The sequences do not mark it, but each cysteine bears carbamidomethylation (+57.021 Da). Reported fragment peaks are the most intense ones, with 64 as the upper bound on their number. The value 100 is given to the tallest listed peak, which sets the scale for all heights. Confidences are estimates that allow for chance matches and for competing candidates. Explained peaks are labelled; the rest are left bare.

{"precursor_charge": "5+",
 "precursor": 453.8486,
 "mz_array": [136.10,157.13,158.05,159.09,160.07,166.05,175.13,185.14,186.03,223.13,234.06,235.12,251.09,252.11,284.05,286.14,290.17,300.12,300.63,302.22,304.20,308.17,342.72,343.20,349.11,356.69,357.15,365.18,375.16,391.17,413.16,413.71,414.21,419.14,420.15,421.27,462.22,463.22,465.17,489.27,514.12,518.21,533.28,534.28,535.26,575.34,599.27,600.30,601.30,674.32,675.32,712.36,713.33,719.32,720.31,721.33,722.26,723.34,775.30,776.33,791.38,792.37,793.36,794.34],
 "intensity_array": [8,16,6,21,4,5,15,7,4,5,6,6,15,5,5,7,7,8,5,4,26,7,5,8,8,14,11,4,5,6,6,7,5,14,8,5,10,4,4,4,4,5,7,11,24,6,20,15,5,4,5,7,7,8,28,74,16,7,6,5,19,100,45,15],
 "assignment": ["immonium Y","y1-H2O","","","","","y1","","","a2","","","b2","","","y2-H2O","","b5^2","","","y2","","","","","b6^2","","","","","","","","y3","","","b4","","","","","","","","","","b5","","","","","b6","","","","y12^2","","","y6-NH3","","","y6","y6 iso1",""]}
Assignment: IHPNHIIVIEGLHPLYDER
Confidence: 99%
Monoisotopic mass: 2264.2066 Da | Error: +0.0 ppm | Cleavages seen: 9 of 18 | Protein match: phosphoribulokinase (Tery_3654, Q10YF7) | Position in protein: 101-119 | Observed mass: 2264.207 Da

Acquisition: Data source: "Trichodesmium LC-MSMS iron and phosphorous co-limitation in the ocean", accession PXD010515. The sample was taken from Trichodesmium erythraeum IMS101. Experimental condition: strain: IMS101. Protease for the digest: trypsin. The measurements were made on Orbitrap Fusion. Fragment m/z values are accurate only to about 0.5.